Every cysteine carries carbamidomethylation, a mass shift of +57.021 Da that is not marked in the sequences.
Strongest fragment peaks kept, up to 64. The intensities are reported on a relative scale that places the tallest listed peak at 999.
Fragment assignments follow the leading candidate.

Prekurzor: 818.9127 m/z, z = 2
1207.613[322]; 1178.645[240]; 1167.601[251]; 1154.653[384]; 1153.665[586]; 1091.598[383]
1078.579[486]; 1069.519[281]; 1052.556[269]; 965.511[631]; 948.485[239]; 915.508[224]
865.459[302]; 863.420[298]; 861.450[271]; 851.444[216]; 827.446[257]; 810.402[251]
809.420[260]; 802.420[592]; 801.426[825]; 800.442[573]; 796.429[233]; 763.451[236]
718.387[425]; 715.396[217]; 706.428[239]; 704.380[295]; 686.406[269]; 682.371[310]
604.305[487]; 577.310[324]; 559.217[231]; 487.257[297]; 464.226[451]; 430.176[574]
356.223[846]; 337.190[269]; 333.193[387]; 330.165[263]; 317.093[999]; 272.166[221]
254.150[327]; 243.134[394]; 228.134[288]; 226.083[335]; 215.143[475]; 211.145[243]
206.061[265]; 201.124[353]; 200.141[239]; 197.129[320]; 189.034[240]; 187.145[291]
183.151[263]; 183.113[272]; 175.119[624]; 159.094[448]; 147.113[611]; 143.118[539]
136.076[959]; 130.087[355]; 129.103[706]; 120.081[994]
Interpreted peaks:
y1 +K 147.113
y6 704.380
y8 +NF 965.511
y9 +I 1078.579
y10 +E 1207.613
b1 +(fo)-C 189.034
b2 +Q 317.093
b3 +L 430.176
b4 +E 559.217
y1-H2O 129.103
y1-NH3 130.087
y8-NH3 948.485
prec-NH3^2 810.402
F immonium 120.081
Best candidate: (fo)-CQLEINFNTLQTK
Confidence: 90%
Could also be: n/a
Modifications: formylation on the N-terminus
Elemental formula: C70H113N19O24S
Calculated monoisotopic mass: 1635.7927 Da
Mass error: +11.1 ppm
Matched intensity: 27%
Bonds covered: 7 of 12
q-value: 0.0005
Stretches of unproven order: N6-F7, N8-T12

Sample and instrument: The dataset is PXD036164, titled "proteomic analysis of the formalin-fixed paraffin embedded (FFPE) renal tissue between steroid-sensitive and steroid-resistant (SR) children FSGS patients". The biological material was derived from Homo sapiens. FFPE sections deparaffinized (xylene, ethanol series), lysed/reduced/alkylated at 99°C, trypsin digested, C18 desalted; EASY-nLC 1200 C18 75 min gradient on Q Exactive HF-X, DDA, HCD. Sample details: material: kidney biopsy, formalin-fixed paraffin-embedded; clinical group: focal segmental glomerulosclerosis (children). The digesting enzyme was trypsin. Fragmentation used: HCD.